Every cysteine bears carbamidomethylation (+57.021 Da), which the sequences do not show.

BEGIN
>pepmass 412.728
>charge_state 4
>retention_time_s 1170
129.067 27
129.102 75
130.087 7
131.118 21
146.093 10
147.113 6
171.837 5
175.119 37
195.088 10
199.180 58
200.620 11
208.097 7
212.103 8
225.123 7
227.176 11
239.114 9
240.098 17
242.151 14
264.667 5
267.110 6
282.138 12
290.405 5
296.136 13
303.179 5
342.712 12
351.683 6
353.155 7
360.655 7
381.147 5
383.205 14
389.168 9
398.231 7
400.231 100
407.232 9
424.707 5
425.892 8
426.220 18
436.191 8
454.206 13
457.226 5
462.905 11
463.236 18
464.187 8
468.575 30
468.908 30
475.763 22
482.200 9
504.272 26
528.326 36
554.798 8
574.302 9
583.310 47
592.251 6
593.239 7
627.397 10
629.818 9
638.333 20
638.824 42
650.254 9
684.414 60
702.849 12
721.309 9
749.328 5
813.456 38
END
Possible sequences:
1. ILQQGTGHEGVKPQR (almost certain)
Modified residues: none | Chemical formula: C70H118N24O22 | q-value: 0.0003 | Precursor neutral mass: 1646.883 Da
Annotation:
| m/z | ion |
|---|---|
| 400.231 | y3 |
| 684.414 | y6 |
| 199.180 | a2 |
| 583.310 | y11(2+) |
| 638.824 | y12-17(2+) |
| 813.456 | y7 |
| 175.119 | y1 |
| 528.326 | y4 |
| 504.272 | y9(2+) |
| 475.763 | y8(2+) |
| 638.333 | y12-18(2+) |
| 242.151 | internal LQ |
| 383.205 | y3-17 |
| 296.136 | internal TGH |
| 702.849 | y13-17(2+) |
| 342.712 | y6(2+) |
| 227.176 | b2 |
| 200.620 | y3(2+) |
| 195.088 | internal GH |
| 627.397 | y5 |
| 407.232 | y7(2+) |
| 574.302 | y11-18(2+) |
| 239.114 | internal HE-28 |
| 554.798 | y10(2+) |
| 353.155 | internal GTGH |
| 398.231 | y7-18(2+) |
| 267.110 | internal HE |
| 264.667 | y4(2+) |
| 303.179 | y2 |

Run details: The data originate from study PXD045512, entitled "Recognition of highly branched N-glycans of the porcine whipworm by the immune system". The biological source of the sample is Trichuris suis. Protease for the digest: trypsin. For these measurements the instrument was Q Exactive.